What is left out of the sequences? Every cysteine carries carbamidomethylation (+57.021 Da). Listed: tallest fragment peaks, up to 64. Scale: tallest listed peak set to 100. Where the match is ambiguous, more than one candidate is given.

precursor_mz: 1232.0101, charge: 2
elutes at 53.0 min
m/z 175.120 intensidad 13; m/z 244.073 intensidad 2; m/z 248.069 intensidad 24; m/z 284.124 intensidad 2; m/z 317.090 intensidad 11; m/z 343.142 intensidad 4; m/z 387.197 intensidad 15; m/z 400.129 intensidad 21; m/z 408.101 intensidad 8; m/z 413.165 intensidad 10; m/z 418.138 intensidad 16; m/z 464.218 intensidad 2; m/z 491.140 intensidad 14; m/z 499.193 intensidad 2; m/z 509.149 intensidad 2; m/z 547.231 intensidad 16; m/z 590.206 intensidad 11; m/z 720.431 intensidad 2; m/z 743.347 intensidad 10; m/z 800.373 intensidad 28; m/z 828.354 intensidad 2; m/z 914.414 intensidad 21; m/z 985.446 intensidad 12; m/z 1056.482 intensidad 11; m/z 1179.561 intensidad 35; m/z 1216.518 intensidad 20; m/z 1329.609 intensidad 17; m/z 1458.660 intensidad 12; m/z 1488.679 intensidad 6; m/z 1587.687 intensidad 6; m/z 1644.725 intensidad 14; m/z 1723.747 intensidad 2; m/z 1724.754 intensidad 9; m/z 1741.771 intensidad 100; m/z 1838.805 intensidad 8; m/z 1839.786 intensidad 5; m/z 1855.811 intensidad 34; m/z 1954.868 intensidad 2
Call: SCCTVNPGEELCAANGPVCPDR 99%
Theoretical neutral mass: 2462.0083 Da | Explained intensity: 80% | Bonds covered: 18 of 21 | Measured neutral mass: 2462.006 Da | Order not fixed by the main ion series: S1-C2, P17-V18, P20-D21
Interpreted peaks:
m/z 175.120 intensidad 13 = y1; m/z 244.073 intensidad 2 = ?; m/z 248.069 intensidad 24 = b2; m/z 284.124 intensidad 2 = internal PGE; m/z 317.090 intensidad 11 = ?; m/z 343.142 intensidad 4 = ?; m/z 387.197 intensidad 15 = y3; m/z 400.129 intensidad 21 = ?; m/z 408.101 intensidad 8 = b3; m/z 413.165 intensidad 10 = internal PGEE; m/z 418.138 intensidad 16 = ?; m/z 464.218 intensidad 2 = ?; m/z 491.140 intensidad 14 = b4-H2O; m/z 499.193 intensidad 2 = ?; m/z 509.149 intensidad 2 = b4; m/z 547.231 intensidad 16 = y4; m/z 590.206 intensidad 11 = b5-H2O; m/z 720.431 intensidad 2 = ?; m/z 743.347 intensidad 10 = y6; m/z 800.373 intensidad 28 = y7; m/z 828.354 intensidad 2 = ?; m/z 914.414 intensidad 21 = y8; m/z 985.446 intensidad 12 = y9; m/z 1056.482 intensidad 11 = y10; m/z 1179.561 intensidad 35 = ?; m/z 1216.518 intensidad 20 = y11; m/z 1329.609 intensidad 17 = y12; m/z 1458.660 intensidad 12 = y13; m/z 1488.679 intensidad 6 = ?; m/z 1587.687 intensidad 6 = y14; m/z 1644.725 intensidad 14 = y15; m/z 1723.747 intensidad 2 = y16-H2O; m/z 1724.754 intensidad 9 = y16-NH3; m/z 1741.771 intensidad 100 = y16; m/z 1838.805 intensidad 8 = y17-NH3; m/z 1839.786 intensidad 5 = ?; m/z 1855.811 intensidad 34 = y17; m/z 1954.868 intensidad 2 = y18

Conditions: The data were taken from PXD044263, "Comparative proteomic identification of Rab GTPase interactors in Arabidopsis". Sampled organism(s): Arabidopsis thaliana. Experimental condition: strain: Col-0; material: roots; treatment: naphthyl acetic acid; dose: 5 µM; time: 3 days after treatment (17 days growth); medium: 0.3x Murashige and Skoog, 1% sucrose, liquid; extract: anti-GFP co-immunoprecipitation of crosslinked microsomes. Digest: trypsin. For these measurements the instrument was Q Exactive.